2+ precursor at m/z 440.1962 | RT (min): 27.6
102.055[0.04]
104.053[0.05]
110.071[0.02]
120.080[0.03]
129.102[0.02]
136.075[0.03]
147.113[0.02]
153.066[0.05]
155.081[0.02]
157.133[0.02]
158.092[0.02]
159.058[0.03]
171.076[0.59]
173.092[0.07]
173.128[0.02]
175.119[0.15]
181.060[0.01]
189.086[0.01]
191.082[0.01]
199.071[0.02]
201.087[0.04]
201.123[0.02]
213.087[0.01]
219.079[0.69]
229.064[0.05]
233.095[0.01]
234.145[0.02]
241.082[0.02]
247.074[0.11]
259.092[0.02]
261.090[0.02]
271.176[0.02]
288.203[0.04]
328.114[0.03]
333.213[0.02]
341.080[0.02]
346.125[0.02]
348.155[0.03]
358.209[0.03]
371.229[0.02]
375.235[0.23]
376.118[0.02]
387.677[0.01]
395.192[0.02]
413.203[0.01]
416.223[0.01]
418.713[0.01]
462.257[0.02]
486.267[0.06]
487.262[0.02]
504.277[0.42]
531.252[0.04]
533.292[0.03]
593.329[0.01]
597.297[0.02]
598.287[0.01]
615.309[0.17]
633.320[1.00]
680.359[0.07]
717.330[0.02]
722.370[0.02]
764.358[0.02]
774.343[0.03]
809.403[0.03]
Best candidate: DMEESIR (confidence 99%)
PTMs: none
Monoisotopic mass: 878.3804 Da
Precursor mass error: -2.9 ppm
Intensity explained: 69%
Cleavages seen: 6 of 6
Source protein: Glucosidase 2 subunit beta (PRKCSH, P14314)
Residues: 386-392
Protein's organism: Homo sapiens
Observed mass: 878.378 Da
Fragment ions: 633.320 -> y5, 219.079 -> a2, 504.277 -> y4, 375.235 -> y3, 615.309 -> y5-H2O, 175.119 -> y1, 247.074 -> b2, 486.267 -> y4-H2O, 104.053 -> Imm-M, 229.064 -> b2-H2O, 102.055 -> Imm-E, 288.203 -> y2, 328.114 -> EES-H2O internal, 358.209 -> y3-NH3, 271.176 -> y2-NH3, 158.092 -> y1-NH3, 376.118 -> b3, 201.123 -> SI internal, 241.082 -> EE-H2O internal, 173.128 -> SI-CO internal, 764.358 -> y6, 261.090 -> ME internal, 346.125 -> EES internal, 259.092 -> EE internal, 233.095 -> ME-CO internal

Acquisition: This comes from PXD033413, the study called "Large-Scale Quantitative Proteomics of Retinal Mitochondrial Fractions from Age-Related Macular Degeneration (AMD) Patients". The specimen is from Homo sapiens. Protein cleavage by trypsin. Tandem mass spectra were obtained on Orbitrap Fusion Lumos.